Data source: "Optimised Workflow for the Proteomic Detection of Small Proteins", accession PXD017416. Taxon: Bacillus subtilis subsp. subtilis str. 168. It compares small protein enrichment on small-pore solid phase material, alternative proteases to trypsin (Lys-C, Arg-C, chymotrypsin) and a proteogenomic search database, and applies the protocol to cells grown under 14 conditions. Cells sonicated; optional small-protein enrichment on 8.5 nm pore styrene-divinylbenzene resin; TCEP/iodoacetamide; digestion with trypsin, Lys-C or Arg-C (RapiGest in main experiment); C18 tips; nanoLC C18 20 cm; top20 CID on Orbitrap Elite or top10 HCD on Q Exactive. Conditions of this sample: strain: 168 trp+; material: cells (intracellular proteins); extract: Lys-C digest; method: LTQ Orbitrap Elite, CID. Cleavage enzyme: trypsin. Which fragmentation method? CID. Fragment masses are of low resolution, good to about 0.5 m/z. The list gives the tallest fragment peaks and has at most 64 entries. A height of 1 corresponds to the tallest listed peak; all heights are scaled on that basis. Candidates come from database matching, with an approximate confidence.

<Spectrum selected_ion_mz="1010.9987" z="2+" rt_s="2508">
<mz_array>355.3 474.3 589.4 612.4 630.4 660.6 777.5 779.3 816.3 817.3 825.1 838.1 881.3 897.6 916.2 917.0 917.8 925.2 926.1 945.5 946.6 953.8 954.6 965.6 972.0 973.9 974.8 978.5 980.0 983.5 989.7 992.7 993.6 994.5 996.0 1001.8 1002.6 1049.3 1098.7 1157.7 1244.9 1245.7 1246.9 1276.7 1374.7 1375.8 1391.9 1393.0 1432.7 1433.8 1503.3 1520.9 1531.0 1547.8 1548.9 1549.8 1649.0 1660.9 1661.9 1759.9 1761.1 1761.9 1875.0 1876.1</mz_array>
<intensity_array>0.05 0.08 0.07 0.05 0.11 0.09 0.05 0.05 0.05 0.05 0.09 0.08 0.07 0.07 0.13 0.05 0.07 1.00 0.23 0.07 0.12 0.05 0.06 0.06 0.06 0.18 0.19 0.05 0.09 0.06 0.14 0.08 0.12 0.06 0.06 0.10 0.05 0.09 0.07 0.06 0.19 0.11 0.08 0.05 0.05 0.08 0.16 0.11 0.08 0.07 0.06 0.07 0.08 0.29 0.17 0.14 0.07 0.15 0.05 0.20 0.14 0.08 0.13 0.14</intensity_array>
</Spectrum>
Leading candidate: (+57.02)-DSLQEFSNANRLDLVDK - tentative; else D(+57.02)SLQEFSNANRLDLVDK - speculative
The peaks do not settle the modification site.
Neutral mass: 2019.983 Da
Peak assignments (best match):
- 474.3: y4
- 589.4: y5
- 1157.7: y10
- 1244.9: y11
- 1391.9: y12
- 1520.9: y13
- 1649.0: y14
- 825.1: y14²⁺
- 925.2: y16²⁺
- 630.4: b5
- 777.5: b6
- 978.5: b8
- 660.6: b11²⁺
- 1432.7: b12
- 1547.8: b13
- 1660.9: b14
- 1759.9: b15
- 1875.0: b16
- 954.6: y8-H2O
- 1374.7: y12-NH3
- 916.2: y16-H2O²⁺
- 355.3: b3-H2O
- 612.4: b5-H2O
- 1393.0: y12+i
- 1433.8: b12+i
- 1548.9: b13+i
- 1661.9: b14+i
- 1761.1: b15+i
- 1876.1: b16+i